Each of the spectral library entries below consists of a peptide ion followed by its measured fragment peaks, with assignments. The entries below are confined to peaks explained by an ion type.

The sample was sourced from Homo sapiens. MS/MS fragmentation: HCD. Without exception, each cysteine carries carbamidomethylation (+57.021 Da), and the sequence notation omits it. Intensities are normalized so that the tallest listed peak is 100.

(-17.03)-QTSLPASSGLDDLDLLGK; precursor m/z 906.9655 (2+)
1400.735=29 [y14]
1303.677=20 [y13]
1232.639=56 [y12]
1145.599=35 [y11]
1058.577=38 [y10]
888.464=38 [y8]
773.438=22 [y7]
701.369=45 [y14 2+ iso1]
700.862=37 [y14 2+]
692.361=17 [y14-NH3 2+]
691.863=16 [y14-H2O 2+]
658.410=18 [y6]
545.329=24 [y5]
510.256=17 [b5]
430.302=34 [y4]
413.204=61 [b4]
395.192=39 [b4-H2O]
385.208=52 [a4]
317.218=37 [y3]
300.119=7 [b3]
256.129=44 [int PAS]
238.119=9 [int PAS-H2O]
204.134=100 [y2]
195.076=9 [b2-H2O]
187.108=8 [y2-NH3]
186.124=19 [y2-H2O]
169.097=60 [int PA]
147.113=16 [y1]
141.102=49 [int PA-CO]
130.086=20 [y1-NH3]
129.102=34 [y1-H2O]
ID confidence: confident